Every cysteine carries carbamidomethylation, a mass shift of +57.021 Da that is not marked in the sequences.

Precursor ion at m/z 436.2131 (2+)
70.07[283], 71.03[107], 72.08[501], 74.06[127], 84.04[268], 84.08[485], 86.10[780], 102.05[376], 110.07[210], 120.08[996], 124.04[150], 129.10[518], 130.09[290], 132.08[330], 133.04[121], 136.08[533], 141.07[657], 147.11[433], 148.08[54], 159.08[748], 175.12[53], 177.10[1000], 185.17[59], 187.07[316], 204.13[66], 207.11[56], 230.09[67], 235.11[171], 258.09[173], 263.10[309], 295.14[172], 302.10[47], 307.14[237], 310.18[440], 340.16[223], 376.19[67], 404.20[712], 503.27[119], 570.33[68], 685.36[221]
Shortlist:
1. GEDFLYK | 0.98
Modifications: none | Precursor error: -0.8 ppm | Explained intensity: 53% | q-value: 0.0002 | Protein: Noncompact myelin-associated protein (NCMAP, Q5T1S8) | Taxon: Homo sapiens
Annotation: 147.11 [y1] | 310.18 [y2] | 570.33 [y4] | 685.36 [y5] | 187.07 [b2] | 302.10 [b3] | 129.10 [y1-H2O] | 130.09 [y1-NH3] | 159.08 [a2] | 376.19 [internal DFL] | 84.04 [immonium E-H2O] | 84.08 [immonium K-NH3] | 86.10 [immonium L/I] | 102.05 [immonium E] | 120.08 [immonium F] | 136.08 [immonium Y]

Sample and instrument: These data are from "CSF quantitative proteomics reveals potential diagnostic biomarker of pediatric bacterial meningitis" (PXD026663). This one is from Homo sapiens. Sample conditions: material: cerebrospinal fluid. Digested with trypsin. Data were collected on Q Exactive. The peak lists were processed by MaxQuant, which moves fragments of known charge to their 1+ m/z.